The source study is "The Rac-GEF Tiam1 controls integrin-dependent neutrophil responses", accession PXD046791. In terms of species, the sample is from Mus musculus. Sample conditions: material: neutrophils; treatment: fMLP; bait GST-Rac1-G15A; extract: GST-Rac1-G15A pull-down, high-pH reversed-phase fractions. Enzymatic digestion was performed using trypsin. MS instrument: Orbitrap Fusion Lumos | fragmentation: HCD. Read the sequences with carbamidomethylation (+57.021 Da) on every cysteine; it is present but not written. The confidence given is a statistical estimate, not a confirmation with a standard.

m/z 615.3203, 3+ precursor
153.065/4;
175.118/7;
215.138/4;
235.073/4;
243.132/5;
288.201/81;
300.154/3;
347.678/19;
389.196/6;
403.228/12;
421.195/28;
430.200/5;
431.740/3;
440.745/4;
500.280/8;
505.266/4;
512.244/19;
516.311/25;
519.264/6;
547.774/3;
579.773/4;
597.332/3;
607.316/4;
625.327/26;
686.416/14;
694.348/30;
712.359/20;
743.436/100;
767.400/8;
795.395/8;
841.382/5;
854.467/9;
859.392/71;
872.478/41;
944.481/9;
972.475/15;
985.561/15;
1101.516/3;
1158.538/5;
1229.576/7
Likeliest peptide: [Delta:H(2)C(2)]-ERAEISM[Oxidation]LEGAVLDIR
Estimated probability: 0.75
Not ruled out: nothing close
Peak identities:
y7: 743.436
y2: 288.201
b7: 859.392
y8: 872.478
b6-H2O: 694.348
b7-H2O^2+: 421.195
b5: 625.327
y4: 516.311
b6: 712.359
b6-H2O^2+: 347.678
b4: 512.244
b8: 972.475
y9: 985.561
y6: 686.416
y3: 403.228
a8: 944.481
y8-H2O: 854.467
b7-CH4SO: 795.395
y1: 175.118
b11: 1229.576
int EI: 243.132
b7^2+: 430.200
b7-H2O: 841.382
b10: 1158.538
int SM[Oxidation]: 235.073
b10^2+: 579.773
b5-H2O: 607.316
int EI-CO: 215.138
b9: 1101.516
int LEG: 300.154
a5: 597.332